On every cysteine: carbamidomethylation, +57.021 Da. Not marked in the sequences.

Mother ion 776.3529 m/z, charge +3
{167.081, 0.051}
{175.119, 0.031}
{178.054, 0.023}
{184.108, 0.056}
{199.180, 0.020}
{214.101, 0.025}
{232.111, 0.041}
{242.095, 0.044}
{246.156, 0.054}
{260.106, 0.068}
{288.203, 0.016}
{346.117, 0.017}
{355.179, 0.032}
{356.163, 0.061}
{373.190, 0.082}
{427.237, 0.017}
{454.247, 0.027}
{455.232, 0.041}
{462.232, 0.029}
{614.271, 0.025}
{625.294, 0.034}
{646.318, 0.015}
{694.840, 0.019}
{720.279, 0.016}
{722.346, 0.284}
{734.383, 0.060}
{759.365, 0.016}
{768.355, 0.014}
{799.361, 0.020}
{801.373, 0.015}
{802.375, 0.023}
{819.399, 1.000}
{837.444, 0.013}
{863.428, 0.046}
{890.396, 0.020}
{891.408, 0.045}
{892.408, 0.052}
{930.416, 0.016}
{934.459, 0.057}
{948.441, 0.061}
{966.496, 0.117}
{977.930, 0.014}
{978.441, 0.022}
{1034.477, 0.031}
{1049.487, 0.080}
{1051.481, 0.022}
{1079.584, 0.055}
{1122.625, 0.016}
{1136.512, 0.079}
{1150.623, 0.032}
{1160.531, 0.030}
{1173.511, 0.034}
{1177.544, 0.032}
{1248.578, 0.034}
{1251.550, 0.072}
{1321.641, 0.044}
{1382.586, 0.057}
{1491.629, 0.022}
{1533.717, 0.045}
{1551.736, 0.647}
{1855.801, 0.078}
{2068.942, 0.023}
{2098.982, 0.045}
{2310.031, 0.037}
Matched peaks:
175.12,y(1)+
232.11,a(2)+
242.10,b(2)-H2O+
246.16,y(2)+
260.11,b(2)+
346.12,CAN internal
355.18,b(3)-H2O+
356.16,b(3)-NH3+
373.19,b(3)+
454.25,b(4)-H2O+
455.23,b(4)-NH3+
462.23,y(4)+
625.29,y(5)+
722.35,y(6)+
799.36,b(7)-H2O+
802.38,y(7)-NH3+
819.40,y(7)+
948.44,y(8)+
977.93,y(17)++
978.44,y(17)++ 13C
1034.48,y(18)++
1049.49,y(9)+
1136.51,y(10)+
1173.51,b(10)-H2O+
1251.55,y(11)+
1382.59,y(12)+
1491.63,b(13)-NH3+
1855.80,y(16)+
Rank 1: QMLVCANKMDSTEPPYSEAR
Estimated probability: 99%
Mods: only the fixed ones; Elemental formula: C96H155N27O34S3; Precursor mass error: -1.0 ppm; Explained intensity: 57%; Bond coverage: 14 of 19; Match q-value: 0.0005; Precursor neutral mass: 2326.037 Da; Order not shown by the fragments: Q1-M2, C5-K8, S17-E18

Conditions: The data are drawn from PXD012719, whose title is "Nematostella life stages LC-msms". The sample was obtained from Nematostella vectensis. The protease used was trypsin. The mass spectrometer used for acquisition was Q Exactive. Fragments with a clear isotope pattern were recalculated as singly charged ions.